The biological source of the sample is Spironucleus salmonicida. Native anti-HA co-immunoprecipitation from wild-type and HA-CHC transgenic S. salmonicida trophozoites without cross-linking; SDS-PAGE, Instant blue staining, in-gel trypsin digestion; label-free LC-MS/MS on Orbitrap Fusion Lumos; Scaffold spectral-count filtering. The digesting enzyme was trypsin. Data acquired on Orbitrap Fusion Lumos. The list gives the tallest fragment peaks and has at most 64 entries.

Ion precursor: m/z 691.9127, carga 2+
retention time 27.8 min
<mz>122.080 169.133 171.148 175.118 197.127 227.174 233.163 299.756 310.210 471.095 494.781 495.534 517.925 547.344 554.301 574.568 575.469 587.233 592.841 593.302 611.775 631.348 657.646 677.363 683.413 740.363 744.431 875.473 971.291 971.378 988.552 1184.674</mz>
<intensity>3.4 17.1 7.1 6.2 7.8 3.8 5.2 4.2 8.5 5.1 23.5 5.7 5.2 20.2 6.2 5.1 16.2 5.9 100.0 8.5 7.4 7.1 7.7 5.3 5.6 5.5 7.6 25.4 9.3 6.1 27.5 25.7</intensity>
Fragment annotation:
internal-VP-CO: 169.133
a2: 171.148
y1: 175.118
internal-VP: 197.127
internal-PVL: 310.210
y8++: 494.781
b10++: 547.344
y10++: 592.841
y5: 631.348
y6: 744.431
y7: 875.473
y8: 988.552
y10: 1184.674
Sequence: VVPVLMLNKVDR
Confidence: secure, 99%
Close rivals: none found
Theoretical neutral mass: 1381.8115 Da
Precursor error: -0.5 ppm
Explained intensity: 70%
Bond coverage: 7 of 11
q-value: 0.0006
Protein match: Elongation factor 2 (SS50377_15477, V6LIQ4)
Taxon: Spironucleus salmonicida
Precursor neutral mass: 1381.811 Da